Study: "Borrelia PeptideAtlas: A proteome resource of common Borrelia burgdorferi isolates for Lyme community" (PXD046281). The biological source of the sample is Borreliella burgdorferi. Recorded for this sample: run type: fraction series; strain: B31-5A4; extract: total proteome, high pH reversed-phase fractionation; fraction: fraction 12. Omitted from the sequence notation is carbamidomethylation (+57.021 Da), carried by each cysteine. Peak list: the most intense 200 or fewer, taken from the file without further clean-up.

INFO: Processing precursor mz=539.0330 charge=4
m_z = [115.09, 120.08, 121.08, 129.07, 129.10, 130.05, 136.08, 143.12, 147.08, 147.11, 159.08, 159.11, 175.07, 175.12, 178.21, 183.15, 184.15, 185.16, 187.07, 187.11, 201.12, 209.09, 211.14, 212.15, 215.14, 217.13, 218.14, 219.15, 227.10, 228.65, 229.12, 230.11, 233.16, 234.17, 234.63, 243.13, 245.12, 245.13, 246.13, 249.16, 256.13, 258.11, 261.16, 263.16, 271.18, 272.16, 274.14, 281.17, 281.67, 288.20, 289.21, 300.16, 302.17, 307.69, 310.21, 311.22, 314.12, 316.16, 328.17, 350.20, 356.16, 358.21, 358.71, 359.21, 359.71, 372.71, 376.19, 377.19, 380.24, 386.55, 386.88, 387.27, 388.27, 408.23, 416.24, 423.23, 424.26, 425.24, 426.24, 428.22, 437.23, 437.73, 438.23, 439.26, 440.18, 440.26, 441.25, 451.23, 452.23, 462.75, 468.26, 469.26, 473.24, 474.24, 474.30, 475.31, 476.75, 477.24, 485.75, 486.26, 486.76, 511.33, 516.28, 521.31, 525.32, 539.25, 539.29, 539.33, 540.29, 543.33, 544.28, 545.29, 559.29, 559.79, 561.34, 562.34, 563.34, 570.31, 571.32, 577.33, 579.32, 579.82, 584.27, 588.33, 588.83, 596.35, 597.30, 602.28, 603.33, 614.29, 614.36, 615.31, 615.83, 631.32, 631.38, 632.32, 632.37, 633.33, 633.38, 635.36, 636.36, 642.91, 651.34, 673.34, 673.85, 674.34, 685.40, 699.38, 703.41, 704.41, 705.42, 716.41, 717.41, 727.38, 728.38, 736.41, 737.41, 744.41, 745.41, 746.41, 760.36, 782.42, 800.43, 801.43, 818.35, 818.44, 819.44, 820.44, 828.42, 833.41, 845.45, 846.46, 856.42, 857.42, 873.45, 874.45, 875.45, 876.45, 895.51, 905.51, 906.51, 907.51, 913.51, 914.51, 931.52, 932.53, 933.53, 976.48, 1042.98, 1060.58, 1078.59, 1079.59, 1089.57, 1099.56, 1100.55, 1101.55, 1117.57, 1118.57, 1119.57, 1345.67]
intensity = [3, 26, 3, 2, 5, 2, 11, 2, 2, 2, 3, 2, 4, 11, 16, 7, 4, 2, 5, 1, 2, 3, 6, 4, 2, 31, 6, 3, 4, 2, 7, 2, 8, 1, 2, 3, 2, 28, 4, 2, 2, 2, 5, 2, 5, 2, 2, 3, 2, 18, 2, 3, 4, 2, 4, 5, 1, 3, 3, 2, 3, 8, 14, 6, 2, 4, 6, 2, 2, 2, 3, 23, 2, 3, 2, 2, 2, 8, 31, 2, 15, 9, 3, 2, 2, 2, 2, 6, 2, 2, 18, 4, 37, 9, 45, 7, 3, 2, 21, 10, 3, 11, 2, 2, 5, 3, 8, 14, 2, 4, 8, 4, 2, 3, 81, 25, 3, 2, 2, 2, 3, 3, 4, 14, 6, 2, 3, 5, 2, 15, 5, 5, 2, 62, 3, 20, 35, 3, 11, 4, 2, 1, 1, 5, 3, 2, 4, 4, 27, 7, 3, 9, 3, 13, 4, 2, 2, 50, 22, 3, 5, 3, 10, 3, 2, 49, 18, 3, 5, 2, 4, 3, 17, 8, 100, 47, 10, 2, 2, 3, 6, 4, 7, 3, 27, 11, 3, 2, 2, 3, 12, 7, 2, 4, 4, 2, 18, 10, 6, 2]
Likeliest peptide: none found
Precursor neutral mass: 2152.103 Da